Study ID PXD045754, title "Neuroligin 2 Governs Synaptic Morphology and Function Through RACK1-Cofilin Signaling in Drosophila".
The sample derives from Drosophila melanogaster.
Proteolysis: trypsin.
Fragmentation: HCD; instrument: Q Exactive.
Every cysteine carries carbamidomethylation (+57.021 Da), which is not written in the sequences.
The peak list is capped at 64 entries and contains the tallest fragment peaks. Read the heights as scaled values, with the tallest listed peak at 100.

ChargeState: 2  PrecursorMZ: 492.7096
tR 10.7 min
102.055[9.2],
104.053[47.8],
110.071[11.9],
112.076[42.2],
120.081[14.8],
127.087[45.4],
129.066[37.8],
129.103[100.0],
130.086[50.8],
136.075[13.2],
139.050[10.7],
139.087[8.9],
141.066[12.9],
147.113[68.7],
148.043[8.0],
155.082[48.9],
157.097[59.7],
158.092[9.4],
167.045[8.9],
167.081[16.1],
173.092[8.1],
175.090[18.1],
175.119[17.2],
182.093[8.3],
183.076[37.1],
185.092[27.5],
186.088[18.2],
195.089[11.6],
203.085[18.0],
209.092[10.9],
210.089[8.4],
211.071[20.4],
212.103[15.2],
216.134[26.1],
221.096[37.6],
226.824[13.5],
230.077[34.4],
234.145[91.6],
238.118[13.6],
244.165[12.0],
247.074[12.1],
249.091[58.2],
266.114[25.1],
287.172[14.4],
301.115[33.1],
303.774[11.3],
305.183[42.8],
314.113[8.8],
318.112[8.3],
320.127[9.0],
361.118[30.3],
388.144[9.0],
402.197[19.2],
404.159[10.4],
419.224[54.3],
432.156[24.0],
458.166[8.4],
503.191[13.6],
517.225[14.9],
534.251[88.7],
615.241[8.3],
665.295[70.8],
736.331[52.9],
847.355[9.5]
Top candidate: M[+15.9949]TAMDNASK
How sure: 99%
Modified residues: oxidation on M1
Molecular formula: C37H65N11O16S2
Precursor error: -0.6 ppm
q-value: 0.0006
Protein's organism: Drosophila melanogaster
Observed mass: 983.405 Da
Order not shown by the fragments: M1-T2
Peak annotations:
102.055[9.2] <unknown>,
104.053[47.8] <immonium M>,
110.071[11.9] <unknown>,
112.076[42.2] <unknown>,
120.081[14.8] <unknown>,
127.087[45.4] <unknown>,
129.066[37.8] <unknown>,
129.103[100.0] <y1-H2O>,
130.086[50.8] <y1-NH3>,
136.075[13.2] <unknown>,
139.050[10.7] <unknown>,
139.087[8.9] <unknown>,
141.066[12.9] <unknown>,
147.113[68.7] <y1>,
148.043[8.0] <unknown>,
155.082[48.9] <internal TA-H2O>,
157.097[59.7] <unknown>,
158.092[9.4] <internal NA-CO>,
167.045[8.9] <unknown>,
167.081[16.1] <unknown>,
173.092[8.1] <internal TA>,
175.090[18.1] <internal AM-CO>,
175.119[17.2] <unknown>,
182.093[8.3] <unknown>,
183.076[37.1] <unknown>,
185.092[27.5] <b2-CH4SO>,
186.088[18.2] <internal NA>,
195.089[11.6] <unknown>,
203.085[18.0] <internal AM>,
209.092[10.9] <unknown>,
210.089[8.4] <unknown>,
211.071[20.4] <unknown>,
212.103[15.2] <unknown>,
216.134[26.1] <y2-H2O>,
221.096[37.6] <a2>,
226.824[13.5] <unknown>,
230.077[34.4] <internal DN>,
234.145[91.6] <y2>,
238.118[13.6] <unknown>,
244.165[12.0] <unknown>,
247.074[12.1] <internal MD>,
249.091[58.2] <b2>,
266.114[25.1] <unknown>,
287.172[14.4] <y3-H2O>,
301.115[33.1] <internal DNA>,
303.774[11.3] <unknown>,
305.183[42.8] <y3>,
314.113[8.8] <unknown>,
318.112[8.3] <internal AMD>,
320.127[9.0] <b3>,
361.118[30.3] <internal MDN>,
388.144[9.0] <internal DNAS>,
402.197[19.2] <y4-NH3>,
404.159[10.4] <unknown>,
419.224[54.3] <y4>,
432.156[24.0] <internal AMDN>,
458.166[8.4] <unknown>,
503.191[13.6] <unknown>,
517.225[14.9] <y5-NH3>,
534.251[88.7] <y5>,
615.241[8.3] <unknown>,
665.295[70.8] <y6>,
736.331[52.9] <y7>,
847.355[9.5] <unknown>